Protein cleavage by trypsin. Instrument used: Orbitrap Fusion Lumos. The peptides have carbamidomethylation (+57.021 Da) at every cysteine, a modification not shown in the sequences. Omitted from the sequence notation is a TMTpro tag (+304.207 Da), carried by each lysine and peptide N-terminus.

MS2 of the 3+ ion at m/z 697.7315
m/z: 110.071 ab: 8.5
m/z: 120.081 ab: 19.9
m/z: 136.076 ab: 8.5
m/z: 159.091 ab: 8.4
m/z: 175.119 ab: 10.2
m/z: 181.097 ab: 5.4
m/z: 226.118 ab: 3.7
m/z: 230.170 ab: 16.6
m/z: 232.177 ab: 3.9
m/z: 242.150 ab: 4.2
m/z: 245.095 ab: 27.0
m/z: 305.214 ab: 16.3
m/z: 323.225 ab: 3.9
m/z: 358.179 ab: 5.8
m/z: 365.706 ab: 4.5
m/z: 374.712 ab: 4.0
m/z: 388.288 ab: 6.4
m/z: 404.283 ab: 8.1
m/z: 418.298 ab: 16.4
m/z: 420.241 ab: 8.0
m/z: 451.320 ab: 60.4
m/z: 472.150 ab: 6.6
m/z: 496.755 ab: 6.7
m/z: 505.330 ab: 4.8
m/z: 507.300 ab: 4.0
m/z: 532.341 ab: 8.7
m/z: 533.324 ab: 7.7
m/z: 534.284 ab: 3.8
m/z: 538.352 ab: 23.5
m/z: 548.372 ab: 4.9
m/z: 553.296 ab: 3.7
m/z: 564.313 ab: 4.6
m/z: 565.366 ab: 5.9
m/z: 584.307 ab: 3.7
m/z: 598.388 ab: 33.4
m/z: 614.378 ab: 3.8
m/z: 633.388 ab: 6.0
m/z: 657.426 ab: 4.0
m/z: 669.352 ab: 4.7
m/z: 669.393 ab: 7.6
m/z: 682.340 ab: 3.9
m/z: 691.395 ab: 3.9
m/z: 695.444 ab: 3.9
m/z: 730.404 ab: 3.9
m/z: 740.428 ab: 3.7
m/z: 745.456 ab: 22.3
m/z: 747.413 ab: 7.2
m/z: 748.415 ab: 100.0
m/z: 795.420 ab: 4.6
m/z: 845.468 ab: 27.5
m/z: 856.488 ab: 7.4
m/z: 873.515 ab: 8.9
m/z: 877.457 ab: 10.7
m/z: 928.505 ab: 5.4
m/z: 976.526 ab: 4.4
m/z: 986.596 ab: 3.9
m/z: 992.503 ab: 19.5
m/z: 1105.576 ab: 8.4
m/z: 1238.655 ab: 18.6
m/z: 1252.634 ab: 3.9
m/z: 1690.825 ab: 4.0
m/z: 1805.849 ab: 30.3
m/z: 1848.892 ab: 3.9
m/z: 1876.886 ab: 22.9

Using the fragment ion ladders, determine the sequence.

Precursor record: m/z 697.7315 | charge 3+ | neutral mass 2090.173 Da.

y ladder, starting at 19.018 for water plus a proton, read from the C-terminus:
y1 451.320: +432.302 = K(+304.21)
y2 598.388: +147.068 = F
y3 745.456: +147.068 = F
y4 873.515: +128.059 = Q
y5 986.596: +113.081 = L/I
Interval from the last y ion to the full peptide (MH+): 1104.58 = a gap (residues unknown)

The b series goes from the N-terminus, and its starting value is a proton (1.007):
b1 418.298: +417.291 = L/I with the terminal +304.21
b2 532.341: +114.043 = N
b3 633.388: +101.047 = T
b4 748.415: +115.027 = D
b5 845.468: +97.053 = P
b6 992.503: +147.035 = M(+15.99)

From b 992.503, y 986.596 and the neutral mass: 113.09 = L/I

For the matched peptide, LNTDPM(+15.99)LLQFFK, the calculated mass is 2090.173 Da. The ladders do not distinguish L from I.

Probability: 0.99
Peak identities:
* 451.320 = y(1)
* 598.388 = y(2)
* 745.456 = y(3)
* 873.515 = y(4)
* 986.596 = y(5)
* 418.298 = b(1)
* 532.341 = b(2)
* 633.388 = b(3)
* 748.415 = b(4)
* 845.468 = b(5)
* 992.503 = b(6)
* 856.488 = y(4)-NH3
* 730.404 = b(4)-H2O
* 928.505 = b(6)-CH4SO
* 242.150 = internal LQ
* 245.095 = internal PM(+15.99)
* 358.179 = internal PM(+15.99)L
* 120.081 = imm(F)
* 305.214 = intact tag